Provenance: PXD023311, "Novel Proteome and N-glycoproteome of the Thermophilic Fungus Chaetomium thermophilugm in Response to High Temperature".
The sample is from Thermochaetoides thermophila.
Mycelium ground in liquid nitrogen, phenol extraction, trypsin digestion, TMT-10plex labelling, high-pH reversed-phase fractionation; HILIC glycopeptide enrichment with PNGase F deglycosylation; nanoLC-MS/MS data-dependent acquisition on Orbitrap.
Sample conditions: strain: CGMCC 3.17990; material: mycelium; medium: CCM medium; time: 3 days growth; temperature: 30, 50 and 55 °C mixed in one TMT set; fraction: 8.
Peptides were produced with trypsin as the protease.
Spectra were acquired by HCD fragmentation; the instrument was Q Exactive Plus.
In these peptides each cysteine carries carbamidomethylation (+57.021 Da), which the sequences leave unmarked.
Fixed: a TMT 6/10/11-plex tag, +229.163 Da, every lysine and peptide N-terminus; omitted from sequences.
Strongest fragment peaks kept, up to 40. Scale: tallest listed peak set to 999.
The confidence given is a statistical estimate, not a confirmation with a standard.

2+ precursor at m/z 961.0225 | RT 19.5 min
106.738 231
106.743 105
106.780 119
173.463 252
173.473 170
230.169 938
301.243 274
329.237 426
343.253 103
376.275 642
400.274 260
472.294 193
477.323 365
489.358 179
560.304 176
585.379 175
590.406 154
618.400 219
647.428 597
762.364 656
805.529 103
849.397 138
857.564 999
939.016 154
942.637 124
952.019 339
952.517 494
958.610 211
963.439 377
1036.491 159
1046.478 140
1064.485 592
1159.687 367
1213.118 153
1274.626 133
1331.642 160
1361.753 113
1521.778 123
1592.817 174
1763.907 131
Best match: VACSDSNTPIGLTK (confidence 0.99)
Modifications: only the fixed ones; Formula: C76[13C]8H143N19[15N]2O27S; Intensity explained: 79%; Backbone bonds with an ion: 11 of 13; Source protein: Extracellular membrane protein CFEM domain-containing protein (CTHT_0035170, G0S6Q0); Location: 97-110; Protein's organism: Chaetomium thermophilum
Peak assignments: tag ion (230.17), a1 (301.24), b1 (329.24), y1 (376.28), b2 (400.27), y2 (477.32), b3 (560.30), y3 (590.41), y4 (647.43), b5 (762.36), b6 (849.40), y6 (857.56), precursor-H2O++ (952.02), precursor-NH3++ (952.52), y7 (958.61), b7 (963.44), a8 (1036.49), b8-H2O (1046.48), b8 (1064.49), y9 (1159.69), b10 (1274.63), b11 (1331.64), y11 (1361.75), y12 (1521.78), y13 (1592.82)